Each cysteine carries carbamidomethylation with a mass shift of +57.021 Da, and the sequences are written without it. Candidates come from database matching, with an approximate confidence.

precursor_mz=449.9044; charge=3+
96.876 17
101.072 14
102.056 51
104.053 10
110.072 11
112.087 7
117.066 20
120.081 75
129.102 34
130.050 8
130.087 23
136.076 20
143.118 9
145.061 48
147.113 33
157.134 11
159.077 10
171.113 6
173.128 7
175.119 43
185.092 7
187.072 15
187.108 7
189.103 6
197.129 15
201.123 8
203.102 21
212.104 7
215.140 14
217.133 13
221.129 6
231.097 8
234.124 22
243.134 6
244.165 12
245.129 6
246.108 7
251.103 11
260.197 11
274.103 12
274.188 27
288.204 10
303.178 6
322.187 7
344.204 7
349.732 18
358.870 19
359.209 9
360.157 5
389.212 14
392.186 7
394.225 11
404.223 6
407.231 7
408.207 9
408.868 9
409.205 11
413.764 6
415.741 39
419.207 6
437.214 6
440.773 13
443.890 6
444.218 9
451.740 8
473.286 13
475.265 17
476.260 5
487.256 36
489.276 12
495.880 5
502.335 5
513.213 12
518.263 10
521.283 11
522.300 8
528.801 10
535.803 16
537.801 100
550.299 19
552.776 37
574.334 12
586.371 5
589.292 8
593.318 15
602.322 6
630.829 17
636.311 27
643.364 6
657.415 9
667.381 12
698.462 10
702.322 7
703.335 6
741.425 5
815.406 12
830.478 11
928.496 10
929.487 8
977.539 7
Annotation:
| m/z | ion |
|---|---|
| 147.113 | y1 |
| 260.197 | y2 |
| 830.478 | y7 |
| 415.741 | y7++ |
| 977.539 | y8 |
| 489.276 | y8++ |
| 537.801 | y9++ |
| 358.870 | y9+++ |
| 602.322 | y10++ |
| 630.829 | y11++ |
| 145.061 | b2 |
| 274.103 | b3 |
| 129.102 | y1-H2O |
| 130.087 | y1-NH3 |
| 407.231 | y7-NH3++ |
| 528.801 | y9-H2O++ |
| 593.318 | y10-H2O++ |
| 117.066 | a2 |
| 246.108 | a3 |
| 360.157 | int PFN[Deamidated] |
| 419.207 | int FN[Deamidated]R |
| 702.322 | int PFN[Deamidated]RGE |
| 102.056 | E immonium |
| 112.087 | R-NH3 immonium |
| 120.081 | F immonium |
Shortlist:
* SGEPFN[Deamidated]RGEILK (0.90)
Precursor mass error: +6.2 ppm
Intensity explained: 40%
Bonds covered: 7 of 11
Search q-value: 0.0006
Order not fixed by the main ion series: N6-I10

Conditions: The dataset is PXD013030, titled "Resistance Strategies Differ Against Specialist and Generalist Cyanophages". Sample details: organism: Synechococcus; treatment: cyanophage infection. Proteolysis was carried out with trypsin. The fragmentation method was HCD, and the measurements were made on Q Exactive.